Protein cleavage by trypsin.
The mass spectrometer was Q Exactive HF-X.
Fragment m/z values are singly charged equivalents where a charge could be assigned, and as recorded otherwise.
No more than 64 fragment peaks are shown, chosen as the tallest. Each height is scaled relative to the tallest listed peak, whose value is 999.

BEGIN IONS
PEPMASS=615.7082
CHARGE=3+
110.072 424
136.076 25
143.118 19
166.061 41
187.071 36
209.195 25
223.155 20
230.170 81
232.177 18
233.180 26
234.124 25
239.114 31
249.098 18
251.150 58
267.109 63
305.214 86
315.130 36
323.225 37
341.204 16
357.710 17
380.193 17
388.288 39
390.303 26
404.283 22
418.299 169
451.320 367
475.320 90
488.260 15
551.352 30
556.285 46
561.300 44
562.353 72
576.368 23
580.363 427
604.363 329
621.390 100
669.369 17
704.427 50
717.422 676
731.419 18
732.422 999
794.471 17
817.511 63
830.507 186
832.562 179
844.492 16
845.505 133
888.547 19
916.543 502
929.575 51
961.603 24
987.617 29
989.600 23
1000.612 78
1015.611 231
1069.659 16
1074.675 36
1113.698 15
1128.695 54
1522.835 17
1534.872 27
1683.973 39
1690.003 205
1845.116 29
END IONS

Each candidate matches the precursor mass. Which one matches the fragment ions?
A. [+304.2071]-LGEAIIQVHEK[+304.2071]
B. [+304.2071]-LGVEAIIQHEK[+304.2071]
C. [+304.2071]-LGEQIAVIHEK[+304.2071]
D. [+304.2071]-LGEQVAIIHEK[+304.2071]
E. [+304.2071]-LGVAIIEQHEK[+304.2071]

Candidate C: [+304.2071]-LGEQIAVIHEK[+304.2071]. b and y ions matched in the spectrum: 8 for A, 6 for B, 15 for C, 12 for D and 6 for E.

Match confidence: firm
Peak assignments:
| m/z | ion |
|---|---|
| 451.320 | y1 |
| 580.363 | y2 |
| 717.422 | y3 |
| 830.507 | y4 |
| 929.575 | y5 |
| 1000.612 | y6 |
| 1113.698 | y7 |
| 418.299 | b1 |
| 475.320 | b2 |
| 604.363 | b3 |
| 732.422 | b4 |
| 845.505 | b5 |
| 916.543 | b6 |
| 1015.611 | b7 |
| 1128.695 | b8 |
| 562.353 | y2-H2O |
| 390.303 | a1 |
| 576.368 | a3 |
| 704.427 | a4 |
| 817.511 | a5 |
| 888.547 | a6 |
| 987.617 | a7 |
| 1845.116 | prec |
| 187.071 | internal GE |
| 223.155 | internal IH-CO |
| 239.114 | internal HE-CO |
| 249.098 | internal HE-H2O |
| 251.150 | internal IH |
| 267.109 | internal HE |
| 315.130 | internal GEQ |
| 380.193 | internal IHE |
| 110.072 | imm(H) |
| 305.214 | intact tag |